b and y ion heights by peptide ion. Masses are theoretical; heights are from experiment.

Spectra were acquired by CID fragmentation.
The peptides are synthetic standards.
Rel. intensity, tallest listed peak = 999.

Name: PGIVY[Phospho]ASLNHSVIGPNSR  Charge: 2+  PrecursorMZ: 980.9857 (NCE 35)
367.234/20 "b4"
376.194/10 "y3"
473.247/90 "y4"
483.759/20 "y9^2"
530.268/490 "y5"
540.781/10 "y10^2"
566.763/10 "b10^2"
610.264/60 "b5"
640.839/10 "y12^2"
643.352/300 "y6"
659.813/10 "b12^2"
676.357/10 "y13^2"
681.301/80 "b6"
716.355/20 "b13^2"
742.421/110 "y7"
768.333/60 "b7"
793.392/30 "b15^2"
797.872/50 "y14^2"
829.453/220 "y8"
847.406/140 "y15^2"
850.414/40 "b16^2"
881.417/50 "b8"
893.930/30 "b17^2"
903.949/50 "y16^2"
932.459/999 "y17^2"
966.512/140 "y9"
995.460/40 "b9"
1080.554/170 "y10"
1132.519/130 "b10"
1193.639/50 "y11"
1219.551/50 "b11"
1280.671/110 "y12"
1318.619/130 "b12"
1351.708/150 "y13"
1431.703/390 "b13"
1488.725/80 "b14"
1585.777/10 "b15"
1594.737/30 "y14"
1699.820/20 "b16"

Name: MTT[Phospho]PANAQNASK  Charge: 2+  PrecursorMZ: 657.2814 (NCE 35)
233.095/110 "b2"
234.145/70 "y2"
305.182/40 "y3"
366.685/10 "y7^2"
402.204/10 "y8^2"
414.109/390 "b3"
419.225/90 "y4"
450.730/90 "y9^2"
541.237/80 "y10^2"
547.283/120 "y5"
582.199/80 "b5"
591.761/70 "y11^2"
618.321/250 "y6"
696.242/60 "b6"
732.363/270 "y7"
767.279/10 "b7"
803.401/40 "y8"
895.338/20 "b8"
900.453/999 "y9"
1009.381/20 "b9"
1080.418/20 "b10"
1081.467/70 "y10"
1167.450/10 "b11"
1182.515/10 "y11"

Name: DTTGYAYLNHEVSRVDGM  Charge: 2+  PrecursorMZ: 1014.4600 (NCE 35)
322.107/20 "y3"
375.151/10 "b4"
421.175/30 "y4"
515.243/10 "y9^2"
538.214/140 "b5"
572.264/30 "y10^2"
577.276/60 "y5"
609.251/80 "b6"
628.806/60 "y11^2"
664.308/220 "y6"
710.338/120 "y12^2"
726.326/60 "b13^2"
745.856/200 "y13^2"
763.377/200 "y7"
772.315/60 "b7"
804.376/160 "b14^2"
827.388/170 "y14^2"
853.910/649 "b15^2"
855.899/140 "y15^2"
885.399/110 "b8"
892.419/270 "y8"
906.423/150 "y16^2"
911.424/999 "b16^2"
939.935/879 "b17^2"
956.947/769 "y17^2"
999.442/60 "b9"
1029.478/180 "y9"
1136.501/100 "b10"
1143.521/350 "y10"
1256.605/280 "y11"
1265.543/110 "b11"
1364.612/150 "b12"
1419.669/210 "y12"
1451.644/20 "b13"
1490.706/150 "y13"
1607.745/20 "b14"
1653.769/20 "y14"